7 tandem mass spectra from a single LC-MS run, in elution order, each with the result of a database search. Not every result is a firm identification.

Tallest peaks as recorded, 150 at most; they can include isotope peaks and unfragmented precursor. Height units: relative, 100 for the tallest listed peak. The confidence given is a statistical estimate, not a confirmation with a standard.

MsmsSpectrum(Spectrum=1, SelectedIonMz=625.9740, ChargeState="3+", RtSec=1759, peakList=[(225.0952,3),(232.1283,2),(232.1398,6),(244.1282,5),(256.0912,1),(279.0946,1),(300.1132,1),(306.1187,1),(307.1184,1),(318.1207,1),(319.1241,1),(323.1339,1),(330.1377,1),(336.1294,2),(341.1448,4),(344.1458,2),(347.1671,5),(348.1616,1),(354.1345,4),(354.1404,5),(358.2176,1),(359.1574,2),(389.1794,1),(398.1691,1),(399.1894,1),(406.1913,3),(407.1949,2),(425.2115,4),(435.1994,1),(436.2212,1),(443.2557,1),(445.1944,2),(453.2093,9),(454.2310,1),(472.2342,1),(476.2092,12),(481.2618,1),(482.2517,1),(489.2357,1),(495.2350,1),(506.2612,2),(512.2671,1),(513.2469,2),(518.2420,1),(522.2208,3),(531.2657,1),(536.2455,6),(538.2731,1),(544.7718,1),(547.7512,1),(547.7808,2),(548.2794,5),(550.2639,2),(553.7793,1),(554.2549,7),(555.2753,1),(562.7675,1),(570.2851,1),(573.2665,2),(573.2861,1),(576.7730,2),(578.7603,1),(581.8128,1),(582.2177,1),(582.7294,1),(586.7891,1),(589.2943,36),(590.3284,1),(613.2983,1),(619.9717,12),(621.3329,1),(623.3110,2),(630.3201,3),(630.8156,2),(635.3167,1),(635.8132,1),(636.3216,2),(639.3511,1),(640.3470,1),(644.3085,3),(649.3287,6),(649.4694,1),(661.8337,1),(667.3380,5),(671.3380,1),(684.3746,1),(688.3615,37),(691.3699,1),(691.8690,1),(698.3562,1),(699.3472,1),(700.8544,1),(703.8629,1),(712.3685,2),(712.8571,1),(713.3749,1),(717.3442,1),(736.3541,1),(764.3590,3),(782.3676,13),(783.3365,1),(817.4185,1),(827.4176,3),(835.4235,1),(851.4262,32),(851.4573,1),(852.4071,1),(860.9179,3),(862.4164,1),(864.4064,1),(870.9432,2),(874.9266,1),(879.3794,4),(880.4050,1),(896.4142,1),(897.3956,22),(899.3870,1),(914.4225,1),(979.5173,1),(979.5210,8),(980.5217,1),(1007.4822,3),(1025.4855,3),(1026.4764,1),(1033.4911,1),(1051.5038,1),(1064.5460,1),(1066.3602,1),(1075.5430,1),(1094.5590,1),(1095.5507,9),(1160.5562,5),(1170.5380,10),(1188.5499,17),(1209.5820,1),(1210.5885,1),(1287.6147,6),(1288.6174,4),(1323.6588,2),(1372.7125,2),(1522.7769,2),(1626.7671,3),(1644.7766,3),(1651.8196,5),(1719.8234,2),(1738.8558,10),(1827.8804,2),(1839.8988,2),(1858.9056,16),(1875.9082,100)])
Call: HSEVTLDDKYVLEDGR
Confidence in the match: very high
Other possibilities: none
Calculated monoisotopic mass: 1874.9010 Da; Error: -0.5 ppm; Protein's organism: Caulobacter vibrioides
Peak labels: 232.14 -> y2, 347.17 -> y3, 476.21 -> y4, 589.29 -> y5, 688.36 -> y6, 851.43 -> y7, 979.52 -> y8, 1094.56 -> y9, 547.78 -> y9++, 1209.58 -> y10, 661.83 -> y11++, 1522.78 -> y13, 1651.82 -> y14, 1738.86 -> y15, 225.10 -> b2, 354.14 -> b3, 453.21 -> b4, 554.25 -> b5, 667.34 -> b6, 782.37 -> b7, 897.40 -> b8, 1025.49 -> b9, 513.25 -> b9++, 1188.55 -> b10, 1287.61 -> b11, 644.31 -> b11++, 700.85 -> b12++, 1644.78 -> b14, 330.14 -> y3-NH3, 671.34 -> y6-NH3, 481.26 -> y8-H2O++, 860.92 -> y15-H2O++, 336.13 -> b3-H2O, 435.20 -> b4-H2O, 536.25 -> b5-H2O, 649.33 -> b6-H2O, 764.36 -> b7-H2O, 879.38 -> b8-H2O, 1007.48 -> b9-H2O, 1170.54 -> b10-H2O, 635.32 -> b11-H2O++, 1626.77 -> b14-H2O, 425.21 -> a4, 1160.56 -> a10, 619.97 -> prec-H2O+++, 1875.91 -> prec, 244.13 -> int DK, 344.15 -> int LDD, 359.16 -> int DDK, 407.19 -> int DKY, 445.19 -> int TLDD, 506.26 -> int DKYV, 522.22 -> int DDKY, 635.81 -> b11-H2O++ isotope, 980.52 -> y8 isotope, 1210.59 -> y10 isotope, 1288.62 -> b11 isotope

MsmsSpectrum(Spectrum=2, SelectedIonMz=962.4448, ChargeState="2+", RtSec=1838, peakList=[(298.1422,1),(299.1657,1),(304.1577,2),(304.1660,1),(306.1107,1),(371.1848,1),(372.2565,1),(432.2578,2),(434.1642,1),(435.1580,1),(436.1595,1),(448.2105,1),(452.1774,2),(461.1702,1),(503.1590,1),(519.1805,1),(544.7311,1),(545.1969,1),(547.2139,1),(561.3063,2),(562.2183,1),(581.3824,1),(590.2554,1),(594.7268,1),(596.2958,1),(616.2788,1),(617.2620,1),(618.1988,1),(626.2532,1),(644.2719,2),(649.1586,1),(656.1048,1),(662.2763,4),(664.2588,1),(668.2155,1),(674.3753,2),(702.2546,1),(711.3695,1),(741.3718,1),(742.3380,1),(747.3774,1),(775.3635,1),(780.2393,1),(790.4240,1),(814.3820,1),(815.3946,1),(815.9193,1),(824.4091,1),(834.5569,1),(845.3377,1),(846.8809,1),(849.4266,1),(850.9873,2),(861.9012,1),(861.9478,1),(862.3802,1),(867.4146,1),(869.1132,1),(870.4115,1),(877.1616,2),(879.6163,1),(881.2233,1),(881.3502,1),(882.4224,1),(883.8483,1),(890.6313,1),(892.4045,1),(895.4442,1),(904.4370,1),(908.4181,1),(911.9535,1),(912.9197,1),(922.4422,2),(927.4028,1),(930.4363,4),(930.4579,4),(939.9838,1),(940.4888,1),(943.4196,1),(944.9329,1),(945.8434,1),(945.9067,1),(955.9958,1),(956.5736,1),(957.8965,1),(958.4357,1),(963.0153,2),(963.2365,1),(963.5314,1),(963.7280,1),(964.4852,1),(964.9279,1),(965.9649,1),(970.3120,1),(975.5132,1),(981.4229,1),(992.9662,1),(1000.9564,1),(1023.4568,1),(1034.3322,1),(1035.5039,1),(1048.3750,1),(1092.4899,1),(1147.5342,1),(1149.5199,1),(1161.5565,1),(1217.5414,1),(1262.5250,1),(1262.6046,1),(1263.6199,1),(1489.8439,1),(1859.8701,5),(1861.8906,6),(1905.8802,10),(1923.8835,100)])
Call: EM[+15.9949]SAQVLDNMDIEKER
Confidence in the match: high
Other possibilities: none
Calculated monoisotopic mass: 1922.8714 Da; Error: +1.9 ppm; Protein's organism: Caulobacter vibrioides
Peak labels: 304.16 -> y2, 432.26 -> y3, 561.31 -> y4, 674.38 -> y5, 1149.52 -> y9, 1262.60 -> y10, 824.41 -> y14++, 435.16 -> b4, 662.28 -> b6, 775.36 -> b7, 815.39 -> y14-H2O++, 545.20 -> b5-H2O, 644.27 -> b6-H2O, 711.37 -> b7-CH4SO, 1923.88 -> prec

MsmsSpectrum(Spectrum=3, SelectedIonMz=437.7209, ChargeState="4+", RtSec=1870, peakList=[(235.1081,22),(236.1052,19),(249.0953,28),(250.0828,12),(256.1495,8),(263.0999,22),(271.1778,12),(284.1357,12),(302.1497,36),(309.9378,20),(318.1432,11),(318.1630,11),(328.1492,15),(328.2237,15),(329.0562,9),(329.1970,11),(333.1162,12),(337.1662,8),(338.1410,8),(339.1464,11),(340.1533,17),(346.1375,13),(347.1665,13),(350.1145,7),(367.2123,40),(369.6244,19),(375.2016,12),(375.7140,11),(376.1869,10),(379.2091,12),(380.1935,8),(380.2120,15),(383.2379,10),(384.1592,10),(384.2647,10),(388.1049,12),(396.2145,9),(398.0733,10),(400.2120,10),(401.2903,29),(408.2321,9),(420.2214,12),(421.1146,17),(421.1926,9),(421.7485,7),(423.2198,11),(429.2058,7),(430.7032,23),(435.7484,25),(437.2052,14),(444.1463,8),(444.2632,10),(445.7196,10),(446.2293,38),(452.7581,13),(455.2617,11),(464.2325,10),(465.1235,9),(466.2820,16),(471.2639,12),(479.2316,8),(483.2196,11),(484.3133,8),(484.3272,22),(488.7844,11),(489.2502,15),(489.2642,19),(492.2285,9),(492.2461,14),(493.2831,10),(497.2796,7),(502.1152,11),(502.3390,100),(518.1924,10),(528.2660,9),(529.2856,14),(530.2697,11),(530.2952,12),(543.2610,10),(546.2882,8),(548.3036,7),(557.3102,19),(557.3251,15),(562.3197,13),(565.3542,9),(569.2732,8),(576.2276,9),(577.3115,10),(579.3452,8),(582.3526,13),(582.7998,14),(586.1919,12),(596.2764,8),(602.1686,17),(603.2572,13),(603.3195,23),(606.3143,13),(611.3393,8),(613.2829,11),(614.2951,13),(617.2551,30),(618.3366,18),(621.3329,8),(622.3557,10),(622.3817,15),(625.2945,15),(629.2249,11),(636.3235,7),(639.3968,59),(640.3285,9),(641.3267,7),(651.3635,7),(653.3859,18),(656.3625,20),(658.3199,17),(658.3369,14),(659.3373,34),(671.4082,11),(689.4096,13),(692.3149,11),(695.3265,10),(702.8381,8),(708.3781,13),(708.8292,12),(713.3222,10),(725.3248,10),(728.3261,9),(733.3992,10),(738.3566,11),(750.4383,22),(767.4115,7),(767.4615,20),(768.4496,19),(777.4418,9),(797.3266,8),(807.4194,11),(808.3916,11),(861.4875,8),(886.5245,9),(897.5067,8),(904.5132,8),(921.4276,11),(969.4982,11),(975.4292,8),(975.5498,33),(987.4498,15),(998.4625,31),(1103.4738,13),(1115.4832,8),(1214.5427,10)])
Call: MDFLEHAHQHTLIR
Confidence in the match: high
Other possibilities: none
Calculated monoisotopic mass: 1746.8624 Da; Error: -4.5 ppm; Protein's organism: Caulobacter vibrioides
Peak labels: 401.29 -> y3, 502.34 -> y4, 639.40 -> y5, 767.46 -> y6, 904.51 -> y7, 452.76 -> y7++, 975.55 -> y8, 621.33 -> y10++, 271.18 -> y2-NH3, 384.26 -> y3-NH3, 484.33 -> y4-H2O, 622.38 -> y5-NH3, 750.44 -> y6-NH3, 375.71 -> y6-NH3++, 548.30 -> y9-NH3++

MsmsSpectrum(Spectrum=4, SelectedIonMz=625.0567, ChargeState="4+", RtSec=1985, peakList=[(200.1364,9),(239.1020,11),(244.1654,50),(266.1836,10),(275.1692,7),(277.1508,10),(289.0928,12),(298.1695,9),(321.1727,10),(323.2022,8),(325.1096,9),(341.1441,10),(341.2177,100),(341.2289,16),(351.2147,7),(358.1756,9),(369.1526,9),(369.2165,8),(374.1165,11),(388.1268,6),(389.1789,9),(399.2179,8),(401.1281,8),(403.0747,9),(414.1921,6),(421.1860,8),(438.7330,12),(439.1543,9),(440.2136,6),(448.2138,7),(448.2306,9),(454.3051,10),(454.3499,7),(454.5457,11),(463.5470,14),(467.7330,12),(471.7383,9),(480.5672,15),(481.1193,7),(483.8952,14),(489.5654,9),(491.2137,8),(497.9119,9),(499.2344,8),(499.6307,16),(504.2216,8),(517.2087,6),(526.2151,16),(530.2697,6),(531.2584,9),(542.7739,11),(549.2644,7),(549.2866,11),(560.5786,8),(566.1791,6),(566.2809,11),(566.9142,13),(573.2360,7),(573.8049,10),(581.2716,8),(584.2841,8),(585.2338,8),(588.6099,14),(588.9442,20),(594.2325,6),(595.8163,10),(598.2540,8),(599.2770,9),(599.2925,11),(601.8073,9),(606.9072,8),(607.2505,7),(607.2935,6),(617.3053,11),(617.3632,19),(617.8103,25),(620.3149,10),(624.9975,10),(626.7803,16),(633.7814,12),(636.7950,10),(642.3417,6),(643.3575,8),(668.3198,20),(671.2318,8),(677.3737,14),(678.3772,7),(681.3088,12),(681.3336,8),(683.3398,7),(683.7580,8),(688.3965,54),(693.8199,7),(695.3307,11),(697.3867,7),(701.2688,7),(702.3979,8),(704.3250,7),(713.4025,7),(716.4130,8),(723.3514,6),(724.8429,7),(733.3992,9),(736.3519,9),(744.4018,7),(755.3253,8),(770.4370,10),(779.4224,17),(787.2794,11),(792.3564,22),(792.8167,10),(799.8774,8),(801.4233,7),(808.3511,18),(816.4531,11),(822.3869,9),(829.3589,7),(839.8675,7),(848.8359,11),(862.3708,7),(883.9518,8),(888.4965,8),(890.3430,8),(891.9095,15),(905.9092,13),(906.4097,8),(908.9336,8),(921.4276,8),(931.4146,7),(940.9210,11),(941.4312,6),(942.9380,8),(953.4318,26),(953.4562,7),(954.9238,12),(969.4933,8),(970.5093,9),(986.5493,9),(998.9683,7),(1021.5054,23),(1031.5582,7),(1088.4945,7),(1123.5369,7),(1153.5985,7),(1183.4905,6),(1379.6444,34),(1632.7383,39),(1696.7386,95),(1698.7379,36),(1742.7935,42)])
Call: IDYRPVHSYTM[+15.9949]SDDIAYIPPK
Confidence in the match: high
Other possibilities: none
Calculated monoisotopic mass: 2496.1995 Da; Error: -0.7 ppm; Protein's organism: Caulobacter vibrioides
Peak labels: 244.17 -> y2, 341.22 -> y3, 454.31 -> y4, 617.36 -> y5, 688.40 -> y6, 1031.56 -> y9, 744.40 -> b6, 566.28 -> b9++, 1379.64 -> b11, 489.57 -> b12+++, 1696.74 -> b14, 940.92 -> b16++, 799.88 -> y14-H2O++, 530.27 -> b4-H2O, 531.26 -> b4-NH3, 681.31 -> b11-H2O++, 724.84 -> b12-H2O++, 839.87 -> b14-H2O++, 716.41 -> a6, 584.28 -> int PVHSY, 941.43 -> b16++ isotope

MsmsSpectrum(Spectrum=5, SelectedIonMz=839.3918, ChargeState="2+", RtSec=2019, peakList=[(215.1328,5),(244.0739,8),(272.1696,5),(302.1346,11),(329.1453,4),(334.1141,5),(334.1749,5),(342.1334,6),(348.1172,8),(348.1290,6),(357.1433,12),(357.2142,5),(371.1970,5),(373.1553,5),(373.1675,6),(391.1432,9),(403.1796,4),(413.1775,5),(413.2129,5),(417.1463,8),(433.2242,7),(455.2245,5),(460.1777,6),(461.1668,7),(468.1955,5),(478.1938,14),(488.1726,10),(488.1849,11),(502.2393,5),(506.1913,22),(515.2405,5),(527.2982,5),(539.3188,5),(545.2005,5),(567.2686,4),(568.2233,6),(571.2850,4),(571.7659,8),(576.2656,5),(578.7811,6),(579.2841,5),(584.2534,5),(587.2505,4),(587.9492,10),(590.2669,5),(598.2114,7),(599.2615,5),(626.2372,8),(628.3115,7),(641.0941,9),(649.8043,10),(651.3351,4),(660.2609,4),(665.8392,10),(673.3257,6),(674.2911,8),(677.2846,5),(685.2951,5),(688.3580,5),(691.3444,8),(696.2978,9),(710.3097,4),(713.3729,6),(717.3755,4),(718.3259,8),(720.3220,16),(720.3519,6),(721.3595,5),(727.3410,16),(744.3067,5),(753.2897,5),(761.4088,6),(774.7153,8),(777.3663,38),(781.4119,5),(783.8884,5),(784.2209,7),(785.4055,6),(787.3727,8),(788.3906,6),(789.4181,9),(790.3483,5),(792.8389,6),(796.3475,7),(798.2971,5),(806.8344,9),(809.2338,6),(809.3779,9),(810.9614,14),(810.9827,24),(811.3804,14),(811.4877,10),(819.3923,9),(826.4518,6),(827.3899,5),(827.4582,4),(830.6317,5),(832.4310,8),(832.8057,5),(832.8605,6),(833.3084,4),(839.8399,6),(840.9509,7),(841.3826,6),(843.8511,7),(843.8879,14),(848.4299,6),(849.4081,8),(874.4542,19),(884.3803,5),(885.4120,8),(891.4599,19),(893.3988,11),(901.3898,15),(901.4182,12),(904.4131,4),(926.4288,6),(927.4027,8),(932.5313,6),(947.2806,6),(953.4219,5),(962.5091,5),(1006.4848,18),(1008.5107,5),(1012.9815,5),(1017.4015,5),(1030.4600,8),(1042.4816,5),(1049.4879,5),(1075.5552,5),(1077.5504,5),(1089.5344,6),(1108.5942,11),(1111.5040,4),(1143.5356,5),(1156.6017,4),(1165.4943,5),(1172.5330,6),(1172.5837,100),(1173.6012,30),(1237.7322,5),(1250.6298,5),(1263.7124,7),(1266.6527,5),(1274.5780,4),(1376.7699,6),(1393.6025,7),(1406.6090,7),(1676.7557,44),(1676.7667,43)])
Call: TMDSAPGQLGPM[+15.9949]FGPR
Confidence in the match: high
Other possibilities: none
Calculated monoisotopic mass: 1676.7651 Da; Error: +2.4 ppm; Protein's organism: Caulobacter vibrioides
Peak labels: 272.17 -> y2, 720.35 -> y6, 777.37 -> y7, 1075.56 -> y10, 1172.58 -> y11, 665.84 -> y13++, 348.12 -> b3, 506.19 -> b5, 660.26 -> b7, 901.42 -> b9, 1406.61 -> b14, 713.37 -> y7-CH4SO, 826.45 -> y8-CH4SO, 1108.59 -> y11-CH4SO, 1266.65 -> y13-CH4SO, 417.15 -> b4-H2O, 488.18 -> b5-H2O, 884.38 -> b9-NH3, 478.19 -> a5, 721.36 -> y6 isotope, 827.46 -> y8-CH4SO isotope

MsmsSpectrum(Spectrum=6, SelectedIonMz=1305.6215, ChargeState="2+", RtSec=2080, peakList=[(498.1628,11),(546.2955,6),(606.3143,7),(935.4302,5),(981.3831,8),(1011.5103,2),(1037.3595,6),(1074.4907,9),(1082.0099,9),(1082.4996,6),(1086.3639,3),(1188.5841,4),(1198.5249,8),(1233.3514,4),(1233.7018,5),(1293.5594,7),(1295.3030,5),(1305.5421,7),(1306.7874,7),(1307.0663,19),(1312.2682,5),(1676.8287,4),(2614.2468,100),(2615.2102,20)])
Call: AIYTPC[+57.0215]EVC[+57.0215]AEKPTPTWSVSADK
Confidence in the match: low
Other possibilities: none
Peak labels: 606.31 -> y6, 1188.58 -> y11, 546.30 -> b5, 1074.49 -> y10-NH3

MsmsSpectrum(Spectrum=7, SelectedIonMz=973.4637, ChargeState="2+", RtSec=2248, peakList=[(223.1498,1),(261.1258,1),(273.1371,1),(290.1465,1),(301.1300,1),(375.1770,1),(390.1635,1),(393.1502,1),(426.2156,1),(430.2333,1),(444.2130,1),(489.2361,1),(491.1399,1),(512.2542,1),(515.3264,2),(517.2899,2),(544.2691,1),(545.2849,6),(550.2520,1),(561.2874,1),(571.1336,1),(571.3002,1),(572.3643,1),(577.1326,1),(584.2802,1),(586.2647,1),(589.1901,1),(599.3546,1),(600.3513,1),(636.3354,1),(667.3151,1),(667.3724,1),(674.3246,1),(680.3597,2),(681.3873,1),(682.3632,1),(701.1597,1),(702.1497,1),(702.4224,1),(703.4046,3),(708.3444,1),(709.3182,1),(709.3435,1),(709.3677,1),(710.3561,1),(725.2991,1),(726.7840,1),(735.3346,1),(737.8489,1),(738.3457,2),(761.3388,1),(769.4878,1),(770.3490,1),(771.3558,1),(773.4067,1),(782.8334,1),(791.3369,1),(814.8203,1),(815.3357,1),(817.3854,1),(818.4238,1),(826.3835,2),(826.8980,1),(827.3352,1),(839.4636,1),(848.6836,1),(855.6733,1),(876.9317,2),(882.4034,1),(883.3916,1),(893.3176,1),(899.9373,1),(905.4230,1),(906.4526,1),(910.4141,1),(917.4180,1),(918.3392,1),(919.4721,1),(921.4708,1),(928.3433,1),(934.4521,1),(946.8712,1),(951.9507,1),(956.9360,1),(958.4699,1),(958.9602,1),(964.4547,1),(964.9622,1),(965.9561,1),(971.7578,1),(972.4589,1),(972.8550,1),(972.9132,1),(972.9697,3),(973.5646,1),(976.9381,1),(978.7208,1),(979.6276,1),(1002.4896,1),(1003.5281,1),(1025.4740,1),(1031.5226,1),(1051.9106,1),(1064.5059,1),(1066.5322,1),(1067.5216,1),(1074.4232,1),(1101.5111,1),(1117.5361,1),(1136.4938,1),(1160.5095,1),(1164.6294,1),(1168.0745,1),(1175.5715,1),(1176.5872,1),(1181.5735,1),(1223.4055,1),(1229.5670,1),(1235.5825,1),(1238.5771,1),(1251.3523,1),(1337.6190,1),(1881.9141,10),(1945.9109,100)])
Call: FFLHYGDM[+15.9949]TDSTNLIR
Confidence in the match: high
Other possibilities: none
Calculated monoisotopic mass: 1944.9040 Da; Error: +4.5 ppm; Protein's organism: Caulobacter vibrioides
Peak labels: 515.33 -> y4, 703.40 -> y6, 818.42 -> y7, 919.47 -> y8, 826.38 -> y14++, 545.28 -> b4, 708.34 -> b5, 1117.54 -> y10-CH4SO, 1337.62 -> y12-CH4SO, 761.34 -> y13-NH3++, 817.39 -> y14-H2O++, 517.29 -> a4, 964.45 -> prec-H2O++, 709.34 -> b5 isotope, 964.96 -> prec-H2O++ isotope

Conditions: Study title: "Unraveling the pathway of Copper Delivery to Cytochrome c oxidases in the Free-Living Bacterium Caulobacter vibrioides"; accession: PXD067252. Sample from Caulobacter vibrioides NA1000. Experimental condition: strain: NA1000; material: whole cells. Proteins were subjected to digestion with trypsin. Mass spectrometer: timsTOF Pro.